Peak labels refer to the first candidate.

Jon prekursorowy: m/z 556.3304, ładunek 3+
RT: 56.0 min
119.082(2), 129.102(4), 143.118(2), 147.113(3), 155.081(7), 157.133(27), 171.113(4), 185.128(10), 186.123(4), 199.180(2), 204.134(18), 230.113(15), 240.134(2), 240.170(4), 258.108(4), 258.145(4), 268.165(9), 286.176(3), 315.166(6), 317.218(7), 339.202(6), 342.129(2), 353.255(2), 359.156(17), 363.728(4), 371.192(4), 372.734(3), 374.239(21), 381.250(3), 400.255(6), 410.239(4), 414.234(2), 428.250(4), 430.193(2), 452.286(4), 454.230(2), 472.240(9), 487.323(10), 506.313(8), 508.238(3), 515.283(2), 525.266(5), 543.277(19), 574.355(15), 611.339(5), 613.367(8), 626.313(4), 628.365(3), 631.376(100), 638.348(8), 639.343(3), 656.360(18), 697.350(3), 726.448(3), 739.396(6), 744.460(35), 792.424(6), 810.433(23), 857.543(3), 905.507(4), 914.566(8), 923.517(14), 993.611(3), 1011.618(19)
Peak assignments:
| m/z | ion |
|---|---|
| 147.113 | y1 +K |
| 204.134 | y2 +G |
| 317.218 | y3 +L |
| 374.239 | y4 +G |
| 487.323 | y5 +L |
| 574.355 | y6 +S |
| 631.376 | y7 +G |
| 744.460 | y8 +L |
| 372.734 | y8²⁺ |
| 857.543 | y9 +L |
| 914.566 | y10 +G |
| 1011.618 | y11 +P |
| 506.313 | y11²⁺ |
| 185.128 | b2 +AI |
| 286.176 | b3 +T |
| 414.234 | b4 +Q |
| 543.277 | b5 +E |
| 656.360 | b6 +L |
| 810.433 | b8 +PG |
| 923.517 | b9 +L |
| 129.102 | y1-H2O |
| 186.123 | y2-H2O |
| 613.367 | y7-H2O |
| 726.448 | y8-H2O |
| 363.728 | y8-H2O²⁺ |
| 993.611 | y11-H2O |
| 268.165 | b3-H2O |
| 525.266 | b5-H2O |
| 638.348 | b6-H2O |
| 792.424 | b8-H2O |
| 905.507 | b9-H2O |
| 157.133 | a2 |
| 515.283 | a5 |
| 628.365 | a6 |
| 143.118 | internal GL-CO |
| 155.081 | internal PG |
| 171.113 | internal GL |
| 230.113 | internal TQ |
| 240.134 | internal LGS-H2O |
| 258.108 | internal QE |
| 258.145 | internal LGS |
| 315.166 | internal GSLG |
| 359.156 | internal TQE |
| 371.192 | internal QEL |
| 381.250 | internal LPGL |
| 472.240 | internal ITQE |
Top hit: AITQELPGLLGSLGLGK - 99%
Molecular formula: C75H131N19O23 | Share of listed intensity explained: 89% | Backbone bonds with an ion: 15 of 16 | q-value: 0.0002 | Species: Homo sapiens | Stretches of unproven order: A1-I2

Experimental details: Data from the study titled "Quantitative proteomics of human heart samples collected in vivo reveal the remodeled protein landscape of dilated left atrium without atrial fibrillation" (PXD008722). Source organism: Homo sapiens. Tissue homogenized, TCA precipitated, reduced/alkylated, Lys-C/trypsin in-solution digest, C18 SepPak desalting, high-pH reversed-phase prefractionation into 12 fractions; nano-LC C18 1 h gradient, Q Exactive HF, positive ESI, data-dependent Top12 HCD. Sample details: material: right atrium biopsy; clinical group: mitral valve regurgitation; fraction: 6. enzyme=trypsin. The experiment used HCD for fragmentation.